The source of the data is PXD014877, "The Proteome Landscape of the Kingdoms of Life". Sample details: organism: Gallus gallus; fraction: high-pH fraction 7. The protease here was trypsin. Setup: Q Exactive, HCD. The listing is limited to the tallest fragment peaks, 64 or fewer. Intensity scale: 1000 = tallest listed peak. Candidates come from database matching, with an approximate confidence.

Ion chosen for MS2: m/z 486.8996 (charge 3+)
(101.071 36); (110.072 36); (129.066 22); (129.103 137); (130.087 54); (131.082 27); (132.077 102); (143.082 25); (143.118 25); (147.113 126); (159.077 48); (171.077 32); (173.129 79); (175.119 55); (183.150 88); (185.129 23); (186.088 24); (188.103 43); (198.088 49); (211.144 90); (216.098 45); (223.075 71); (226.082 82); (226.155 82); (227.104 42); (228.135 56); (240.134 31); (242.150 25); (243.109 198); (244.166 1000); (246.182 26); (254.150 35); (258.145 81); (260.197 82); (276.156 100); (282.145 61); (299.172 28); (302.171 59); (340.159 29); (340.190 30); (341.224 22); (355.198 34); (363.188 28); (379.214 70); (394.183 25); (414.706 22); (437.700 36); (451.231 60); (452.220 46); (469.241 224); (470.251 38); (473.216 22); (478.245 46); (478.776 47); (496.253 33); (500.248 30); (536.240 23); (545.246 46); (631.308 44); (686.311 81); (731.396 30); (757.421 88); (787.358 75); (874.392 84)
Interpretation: QGLAGSASTGEHSEK
Estimated confidence: 99%
Modified residues: none; Calculated mass: 1457.6746 Da; Mass error: +1.6 ppm; Explained intensity: 28%; Bond coverage: 11 of 14; Protein: Rho guanine nucleotide exchange factor 12 (ARHGEF12, A0A8V1A4M4); Position in protein: 1575-1589; Observed mass: 1457.677 Da; Order not shown by the fragments: Q1-G2, G5-S6, G10-E11
Peak identities:
  147.113 y1
  276.156 y2
  363.188 y3
  500.248 y4
  686.311 y6
  787.358 y7
  394.183 y7^2
  874.392 y8
  437.700 y8^2
  473.216 y9^2
  545.246 y11^2
  186.088 b2
  299.172 b3
  129.103 y1-H2O
  130.087 y1-NH3
  258.145 y2-H2O
  536.240 y11-H2O^2
  282.145 b3-NH3
  496.253 b6-H2O
  101.071 a1
  198.088 int. AGS-H2O
  216.098 int. AGS
  242.150 int. GLA
  110.072 imm. H